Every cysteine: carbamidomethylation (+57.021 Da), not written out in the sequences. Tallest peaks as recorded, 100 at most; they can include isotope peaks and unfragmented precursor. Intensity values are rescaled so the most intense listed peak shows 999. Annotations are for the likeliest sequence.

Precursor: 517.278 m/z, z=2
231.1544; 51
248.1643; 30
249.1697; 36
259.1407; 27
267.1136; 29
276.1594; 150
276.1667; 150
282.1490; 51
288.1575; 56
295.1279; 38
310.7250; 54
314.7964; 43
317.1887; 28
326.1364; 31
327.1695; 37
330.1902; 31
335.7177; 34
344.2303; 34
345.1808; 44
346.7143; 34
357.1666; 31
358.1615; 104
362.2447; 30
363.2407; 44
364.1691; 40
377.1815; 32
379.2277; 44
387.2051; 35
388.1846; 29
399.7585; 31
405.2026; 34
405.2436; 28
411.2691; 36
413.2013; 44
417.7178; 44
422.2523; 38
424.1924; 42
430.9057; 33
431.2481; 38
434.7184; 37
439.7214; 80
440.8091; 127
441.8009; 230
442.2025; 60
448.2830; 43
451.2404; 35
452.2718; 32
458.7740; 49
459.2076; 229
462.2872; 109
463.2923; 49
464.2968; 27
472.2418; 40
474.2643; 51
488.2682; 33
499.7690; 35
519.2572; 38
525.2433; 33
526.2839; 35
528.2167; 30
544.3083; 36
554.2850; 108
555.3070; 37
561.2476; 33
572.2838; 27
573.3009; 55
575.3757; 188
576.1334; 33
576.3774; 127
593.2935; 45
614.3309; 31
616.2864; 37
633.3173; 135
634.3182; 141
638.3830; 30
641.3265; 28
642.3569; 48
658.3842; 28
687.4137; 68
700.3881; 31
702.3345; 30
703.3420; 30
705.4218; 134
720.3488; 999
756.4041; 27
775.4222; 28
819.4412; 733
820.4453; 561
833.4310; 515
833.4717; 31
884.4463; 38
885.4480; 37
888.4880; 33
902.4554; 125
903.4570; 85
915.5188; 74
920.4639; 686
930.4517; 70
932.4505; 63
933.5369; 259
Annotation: y2 (276.1667); y3 (405.2026); y5 (633.3173); y6 (720.3488); y7 (833.4310); y8 (920.4639); y2-17 (259.1407); y3-17 (388.1846); y5-17 (616.2864); y6-18 (702.3345); y8-18 (902.4554); internal DIE (358.1615); internal DIET (459.2076); y8-18 isotope (903.4570)
First choice: LSLSDIETR
Match confidence: 99%
Elemental formula: C43H76N12O17
Explained intensity: 36%
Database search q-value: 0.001
Taxon: Bos taurus
Precursor neutral mass: 1032.541 Da
Order not shown by the fragments: D5-I6, T8-R9

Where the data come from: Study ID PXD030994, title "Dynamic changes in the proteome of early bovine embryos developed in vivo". Organism(s): Bos taurus. The digestion used trypsin. MS/MS acquired on timsTOF Pro.